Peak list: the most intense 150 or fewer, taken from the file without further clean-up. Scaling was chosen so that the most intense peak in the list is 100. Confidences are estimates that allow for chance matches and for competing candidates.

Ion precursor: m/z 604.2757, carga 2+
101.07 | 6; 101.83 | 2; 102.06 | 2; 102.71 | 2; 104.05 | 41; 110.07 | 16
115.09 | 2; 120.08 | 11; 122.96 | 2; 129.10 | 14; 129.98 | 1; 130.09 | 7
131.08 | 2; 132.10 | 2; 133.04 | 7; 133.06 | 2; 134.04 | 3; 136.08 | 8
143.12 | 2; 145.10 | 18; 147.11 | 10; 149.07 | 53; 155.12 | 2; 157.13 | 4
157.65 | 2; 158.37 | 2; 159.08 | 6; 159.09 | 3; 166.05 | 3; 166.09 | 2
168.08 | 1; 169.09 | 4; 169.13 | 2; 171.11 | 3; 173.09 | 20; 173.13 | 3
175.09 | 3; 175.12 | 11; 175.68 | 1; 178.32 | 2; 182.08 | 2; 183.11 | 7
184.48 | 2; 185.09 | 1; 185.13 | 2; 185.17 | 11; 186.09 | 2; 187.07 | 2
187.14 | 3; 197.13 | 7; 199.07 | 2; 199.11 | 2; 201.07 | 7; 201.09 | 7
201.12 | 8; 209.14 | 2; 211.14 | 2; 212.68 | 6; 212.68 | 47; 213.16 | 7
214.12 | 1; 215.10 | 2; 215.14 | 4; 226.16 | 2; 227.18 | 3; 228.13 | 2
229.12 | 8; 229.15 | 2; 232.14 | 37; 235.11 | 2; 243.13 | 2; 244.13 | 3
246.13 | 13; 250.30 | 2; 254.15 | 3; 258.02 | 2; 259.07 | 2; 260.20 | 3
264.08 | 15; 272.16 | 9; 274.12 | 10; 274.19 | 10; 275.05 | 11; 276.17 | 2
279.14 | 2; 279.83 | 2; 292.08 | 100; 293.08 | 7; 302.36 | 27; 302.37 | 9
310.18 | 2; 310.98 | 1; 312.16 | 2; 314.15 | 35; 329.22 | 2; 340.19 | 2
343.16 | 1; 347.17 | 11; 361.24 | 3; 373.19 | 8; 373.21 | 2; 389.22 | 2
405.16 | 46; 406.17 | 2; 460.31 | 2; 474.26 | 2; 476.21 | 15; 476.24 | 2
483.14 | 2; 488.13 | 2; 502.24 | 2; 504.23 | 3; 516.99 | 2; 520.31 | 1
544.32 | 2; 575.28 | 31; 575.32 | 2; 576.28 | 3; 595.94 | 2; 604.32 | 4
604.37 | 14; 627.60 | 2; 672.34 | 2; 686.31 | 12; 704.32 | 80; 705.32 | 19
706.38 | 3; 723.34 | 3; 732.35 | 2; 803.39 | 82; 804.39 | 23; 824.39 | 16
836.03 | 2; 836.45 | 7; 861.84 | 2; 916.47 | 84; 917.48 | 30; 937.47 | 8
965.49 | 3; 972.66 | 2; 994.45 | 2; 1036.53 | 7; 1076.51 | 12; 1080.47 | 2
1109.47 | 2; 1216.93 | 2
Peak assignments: 102.06 -> imm. E; 104.05 -> imm. M; 133.04 -> imm. C(cam); 175.12 -> y1; 185.17 -> int(LV-CO); 201.12 -> int(VE-CO); 213.16 -> int(LV); 229.12 -> int(VE); 232.14 -> y2; 246.13 -> int(C[Carbamidomethyl]L-CO); 264.08 -> a2; 274.12 -> int(C[Carbamidomethyl]L); 279.14 -> y5-H2O^2+; 292.08 -> b2; 293.08 -> b2 iso1; 347.17 -> y3; 373.19 -> int(C[Carbamidomethyl]LV); 405.16 -> b3; 406.17 -> b3 iso1; 476.21 -> y4; 476.24 -> a4; 502.24 -> int(C[Carbamidomethyl]LVE); 504.23 -> b4; 575.28 -> y5; 576.28 -> y5 iso1; 686.31 -> y6-H2O; 704.32 -> y6; 705.32 -> y6 iso1; 803.39 -> y7; 804.39 -> y7 iso1; 916.47 -> y8; 917.48 -> y8 iso1; 1076.51 -> y9
Proposed peptide: MC[Carbamidomethyl]LVEVEN[Deamidated]GR [near certain, 99%]
PTMs: carbamidomethylation on C2 and deamidation on N8
Calculated mass: 1206.5373 Da
Precursor error: -0.4 ppm
Explained intensity: 56%
Bond coverage: 9 of 9
Residues whose order the peaks leave open: none

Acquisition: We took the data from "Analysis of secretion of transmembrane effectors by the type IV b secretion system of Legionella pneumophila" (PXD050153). organism=Legionella pneumophila. Proteolysis: trypsin. Fragment spectra were generated by HCD and measured on Q Exactive.